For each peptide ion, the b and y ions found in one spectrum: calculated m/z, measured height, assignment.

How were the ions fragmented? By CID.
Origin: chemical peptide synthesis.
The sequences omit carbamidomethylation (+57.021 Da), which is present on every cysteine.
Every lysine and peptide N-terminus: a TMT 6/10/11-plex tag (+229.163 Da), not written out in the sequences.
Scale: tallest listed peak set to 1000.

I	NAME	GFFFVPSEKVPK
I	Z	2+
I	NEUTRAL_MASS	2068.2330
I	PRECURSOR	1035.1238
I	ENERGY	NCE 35
Mass  I  ion
1635.9874  40  y10
1596.9191  210  b10
1497.8506  100  b9
1488.9191  80  y9
1341.8506  140  y8
1242.7822  1000  y7
1145.7294  40  y6
1140.5928  70  b8
1058.6974  20  y5
1011.5501  30  b7
929.6548  130  y4
892.0316  20  y11++
847.4895  20  b11++
827.4653  670  b5
818.4974  30  y10++
798.9631  360  b10++
749.4290  110  b9++
744.9631  30  y9++
728.3969  680  b4
671.4290  110  y8++
621.8947  160  y7++
581.3285  240  b3
573.3683  10  y6++
572.3969  40  y3
473.3285  380  y2
434.2601  90  b2
376.2757  40  y1

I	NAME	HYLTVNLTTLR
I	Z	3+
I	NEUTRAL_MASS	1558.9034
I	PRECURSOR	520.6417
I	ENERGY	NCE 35
Mass  I  ion
957.5355  20  b6
917.5414  180  y8
843.4926  110  b5
816.4938  130  y7
744.4242  180  b4
717.4254  1000  y6
693.4031  20  b10++
643.3765  250  b3
636.8611  20  b9++
603.3824  320  y5
597.3481  40  y10++
586.3373  120  b8++
535.8134  580  b7++
530.2924  220  b2
515.8164  10  y9++
490.2984  830  y4
479.2714  750  b6++
459.2744  80  y8++
422.2499  230  b5++
408.7505  240  y7++
389.2507  210  y3
372.7157  470  b4++
367.2291  130  b1
359.2163  70  y6++
322.1919  330  b3++
302.1949  10  y5++
288.2030  50  y2
265.6499  70  b2++
175.1190  30  y1

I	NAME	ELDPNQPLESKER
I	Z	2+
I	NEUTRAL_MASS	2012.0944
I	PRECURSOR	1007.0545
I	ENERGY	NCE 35
Mass  I  ion
1838.9900  30  b12
1654.8961  20  y12
1541.8121  30  y11
1426.7852  1000  y10
1265.6575  50  b9
1215.6895  30  y8
1136.6149  10  b8
1087.6309  130  y7
990.5781  30  y6
926.4781  70  b6
919.9987  40  b12++
877.4941  20  y5
827.9517  50  y12++
798.4195  30  b5
748.4515  110  y4
713.8962  870  y10++
661.4194  10  y3
587.3238  830  b3
544.3191  10  y7++
472.2969  40  b2
359.2128  60  b1

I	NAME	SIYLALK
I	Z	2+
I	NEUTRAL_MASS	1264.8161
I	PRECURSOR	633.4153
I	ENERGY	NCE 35
Mass  I  ion
949.6284  310  y6
890.5549  370  b6
836.5443  1000  y5
777.4708  670  b5
706.4337  670  b4
673.4810  570  y4
593.3496  750  b3
560.3969  840  y3
489.3598  620  y2
430.2863  470  b2
376.2757  550  y1
317.2022  450  b1